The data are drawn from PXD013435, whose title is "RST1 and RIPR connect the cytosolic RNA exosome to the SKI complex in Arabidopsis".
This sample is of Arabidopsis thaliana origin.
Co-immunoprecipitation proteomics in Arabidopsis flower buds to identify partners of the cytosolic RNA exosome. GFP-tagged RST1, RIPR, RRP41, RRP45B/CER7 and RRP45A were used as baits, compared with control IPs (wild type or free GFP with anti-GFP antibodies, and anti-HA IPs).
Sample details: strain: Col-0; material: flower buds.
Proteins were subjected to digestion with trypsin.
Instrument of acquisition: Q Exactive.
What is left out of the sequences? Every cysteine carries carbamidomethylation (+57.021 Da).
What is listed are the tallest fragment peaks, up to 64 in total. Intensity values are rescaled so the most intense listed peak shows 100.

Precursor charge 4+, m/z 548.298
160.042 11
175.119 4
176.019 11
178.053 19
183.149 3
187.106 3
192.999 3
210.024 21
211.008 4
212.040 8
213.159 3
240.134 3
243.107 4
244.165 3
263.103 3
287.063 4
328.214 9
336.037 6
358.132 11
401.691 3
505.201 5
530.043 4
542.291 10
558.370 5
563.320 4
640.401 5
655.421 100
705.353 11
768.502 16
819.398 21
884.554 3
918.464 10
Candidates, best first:
1) AGGEKVYNVFDNQLPAALKR (confidence 0.90)
PTMs: none
Molecular formula: C98H156N28O29
Calculated monoisotopic mass: 2189.1593 Da
Explained intensity: 66%
Peak annotations:
160.042 11 ?
175.119 4 y1
176.019 11 ?
178.053 19 ?
183.149 3 ?
187.106 3 ?
192.999 3 ?
210.024 21 ?
211.008 4 ?
212.040 8 ?
213.159 3 ?
240.134 3 PAA internal
243.107 4 NQ internal
244.165 3 ?
263.103 3 FD internal
287.063 4 ?
328.214 9 y6++
336.037 6 ?
358.132 11 DNQ internal
401.691 3 b8-NH3++
505.201 5 FDNQ internal
530.043 4 ?
542.291 10 b6
558.370 5 y5
563.320 4 y10++
640.401 5 ?
655.421 100 y6
705.353 11 b7
768.502 16 y7
819.398 21 b8
884.554 3 ?
918.464 10 b9